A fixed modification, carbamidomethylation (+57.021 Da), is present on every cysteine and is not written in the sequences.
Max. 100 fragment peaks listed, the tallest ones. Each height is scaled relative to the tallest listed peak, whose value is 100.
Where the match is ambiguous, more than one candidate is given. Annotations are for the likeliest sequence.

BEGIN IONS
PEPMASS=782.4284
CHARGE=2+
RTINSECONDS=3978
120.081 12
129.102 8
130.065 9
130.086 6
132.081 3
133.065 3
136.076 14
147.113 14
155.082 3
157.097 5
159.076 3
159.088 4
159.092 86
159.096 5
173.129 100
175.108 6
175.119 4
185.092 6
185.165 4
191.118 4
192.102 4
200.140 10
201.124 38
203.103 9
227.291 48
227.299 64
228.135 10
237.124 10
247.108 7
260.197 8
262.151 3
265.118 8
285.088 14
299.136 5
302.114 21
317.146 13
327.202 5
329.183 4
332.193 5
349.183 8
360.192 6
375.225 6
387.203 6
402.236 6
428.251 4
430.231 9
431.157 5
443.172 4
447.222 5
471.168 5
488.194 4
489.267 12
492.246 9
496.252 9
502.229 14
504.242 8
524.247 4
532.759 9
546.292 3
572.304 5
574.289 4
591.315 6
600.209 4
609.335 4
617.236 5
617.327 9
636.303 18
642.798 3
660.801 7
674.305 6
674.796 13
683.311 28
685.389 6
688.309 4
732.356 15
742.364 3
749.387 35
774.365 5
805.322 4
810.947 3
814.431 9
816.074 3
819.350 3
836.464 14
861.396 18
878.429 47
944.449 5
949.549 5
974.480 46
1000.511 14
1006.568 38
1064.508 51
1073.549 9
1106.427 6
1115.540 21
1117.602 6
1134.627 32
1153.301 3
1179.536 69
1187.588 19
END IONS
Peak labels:
175.119 y1
262.151 y2
349.183 y3
496.252 y4
609.335 y5
836.464 y7
949.549 y8
1006.568 y9
1134.627 y10
203.103 b2
317.146 b3
430.231 b4
1117.602 y10-NH3
185.092 b2-H2O
299.136 b3-H2O
175.108 a2
402.236 a4
120.081 immonium F
Peptide matches:
1) TTNIQGINLLFSSR (probable, 90%)
Modifications: none; Formula: C68H114N20O22; Matched intensity: 14%; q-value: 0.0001; Order taken from the database: N8-L9
Likely co-fragmented peptide: YTLNVLEDLGDGQK, charge 2, m/z 782.90; its peaks: y1 147.113, b2 265.118, y3 332.193, y4 447.222, b4 492.246, y5 504.242, b5 591.315, y6 617.327, y7 732.356, y8 861.396, y9 974.480, y10 1073.549, y11 1187.588

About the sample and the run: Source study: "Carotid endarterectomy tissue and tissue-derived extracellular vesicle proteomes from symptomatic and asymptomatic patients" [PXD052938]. Taxonomy: Homo sapiens. Enzyme used for proteolysis: trypsin. Acquired on Orbitrap Exploris 480 with HCD.